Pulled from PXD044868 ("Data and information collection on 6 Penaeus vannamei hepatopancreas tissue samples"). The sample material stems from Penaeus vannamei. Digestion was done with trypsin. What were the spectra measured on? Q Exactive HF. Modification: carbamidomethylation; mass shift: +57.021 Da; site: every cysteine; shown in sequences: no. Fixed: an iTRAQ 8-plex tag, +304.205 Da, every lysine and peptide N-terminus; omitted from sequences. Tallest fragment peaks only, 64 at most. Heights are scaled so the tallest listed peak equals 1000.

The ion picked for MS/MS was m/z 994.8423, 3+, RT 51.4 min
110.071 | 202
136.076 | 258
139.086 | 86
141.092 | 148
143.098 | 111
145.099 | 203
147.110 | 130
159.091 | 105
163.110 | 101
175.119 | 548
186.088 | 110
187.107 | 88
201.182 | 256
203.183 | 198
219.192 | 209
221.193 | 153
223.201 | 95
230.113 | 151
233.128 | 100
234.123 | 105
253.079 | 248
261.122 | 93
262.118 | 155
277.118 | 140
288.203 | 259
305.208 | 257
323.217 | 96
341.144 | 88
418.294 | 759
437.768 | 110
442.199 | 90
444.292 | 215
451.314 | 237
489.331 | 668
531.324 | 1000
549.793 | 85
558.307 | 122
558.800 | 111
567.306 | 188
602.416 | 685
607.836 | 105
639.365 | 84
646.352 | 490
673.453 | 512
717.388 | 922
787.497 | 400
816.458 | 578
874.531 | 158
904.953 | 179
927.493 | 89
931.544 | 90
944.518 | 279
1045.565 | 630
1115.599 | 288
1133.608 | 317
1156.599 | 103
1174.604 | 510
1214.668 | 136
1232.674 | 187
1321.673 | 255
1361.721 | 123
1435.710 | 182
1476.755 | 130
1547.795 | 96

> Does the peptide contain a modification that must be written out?
No, none.

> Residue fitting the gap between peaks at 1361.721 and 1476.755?
Observed 115.034, residue mass 115.027, matched to aspartate (D).

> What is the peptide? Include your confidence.
LALANSGDSVEDANFETQVADSGVLR
Posterior probability: 99%
Could also be: none close

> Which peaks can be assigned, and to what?
- y_1, 175.119
- internal-AN, 186.088
- internal-SV, 187.107
- internal-TQ, 230.113
- internal-NF-CO, 234.123
- internal-NF, 262.118
- internal-FE, 277.118
- y_2, 288.203
- b_1, 418.294
- y_4, 444.292
- b_2, 489.331
- y_5, 531.324
- b_3, 602.416
- y_6, 646.352
- b_4, 673.453
- y_7, 717.388
- b_5, 787.497
- y_8, 816.458
- b_6, 874.531
- y_9-NH3, 927.493
- b_7, 931.544
- y_9, 944.518
- y_10, 1045.565
- b_9-H2O, 1115.599
- b_9, 1133.608
- y_11-H2O, 1156.599
- y_11, 1174.604
- b_10-H2O, 1214.668
- b_10, 1232.674
- y_12, 1321.673
- b_11, 1361.721
- y_13, 1435.710
- b_12, 1476.755
- b_13, 1547.795

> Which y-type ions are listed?
y1, y2, y4, y5, y6, y7, y8, y9, y10, y11, y12 and y13.

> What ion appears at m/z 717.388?
m/z 717.388 represents y_7, namely the last 7 residues (ADSGVLR), charge 1+.